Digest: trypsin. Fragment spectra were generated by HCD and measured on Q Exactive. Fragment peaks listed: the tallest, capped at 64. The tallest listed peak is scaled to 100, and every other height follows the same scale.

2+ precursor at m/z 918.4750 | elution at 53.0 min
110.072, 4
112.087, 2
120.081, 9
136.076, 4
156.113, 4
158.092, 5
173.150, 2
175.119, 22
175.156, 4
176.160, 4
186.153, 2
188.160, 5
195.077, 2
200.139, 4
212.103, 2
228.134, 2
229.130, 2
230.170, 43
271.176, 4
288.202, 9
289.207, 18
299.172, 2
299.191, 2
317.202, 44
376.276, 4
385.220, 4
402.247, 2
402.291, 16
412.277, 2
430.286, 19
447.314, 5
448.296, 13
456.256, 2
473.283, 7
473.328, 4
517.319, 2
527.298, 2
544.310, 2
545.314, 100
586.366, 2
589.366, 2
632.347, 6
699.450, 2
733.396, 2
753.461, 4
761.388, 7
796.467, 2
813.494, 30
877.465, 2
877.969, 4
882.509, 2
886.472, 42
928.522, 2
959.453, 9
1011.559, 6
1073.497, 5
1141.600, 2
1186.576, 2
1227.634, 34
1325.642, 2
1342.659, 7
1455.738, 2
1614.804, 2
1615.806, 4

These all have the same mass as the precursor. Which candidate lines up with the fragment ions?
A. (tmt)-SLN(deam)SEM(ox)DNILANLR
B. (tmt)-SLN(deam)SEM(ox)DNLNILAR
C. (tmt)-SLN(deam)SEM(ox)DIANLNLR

(A)
The number of matched b and y ions is 13 for A, 10 for B and 10 for C.

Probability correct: 99%
Identified fragments: 112.09 = imm(R-NH3), 158.09 = y1-NH3, 175.12 = y1, 200.14 = int NI-CO, 228.13 = int NI, 230.17 = cleaved tag, 271.18 = y2-NH3, 288.20 = y2, 289.21 = a1, 299.17 = int LAN, 317.20 = b1, 385.22 = y3-NH3, 402.25 = y3, 402.29 = a2, 412.28 = b2-H2O, 430.29 = b2, 456.26 = y4-NH3, 473.28 = y4, 517.32 = a3, 527.30 = b3-H2O, 545.31 = b3, 586.37 = y5, 632.35 = b4, 699.45 = y6, 733.40 = a5, 761.39 = b5, 796.47 = y7-NH3, 813.49 = y7, 886.47 = prec-CH4SO++, 928.52 = y8, 959.45 = b7-CH4SO, 1011.56 = y9-CH4SO, 1073.50 = b8-CH4SO, 1186.58 = b9-CH4SO, 1227.63 = y11-CH4SO, 1342.66 = y12-CH4SO, 1455.74 = y13-CH4SO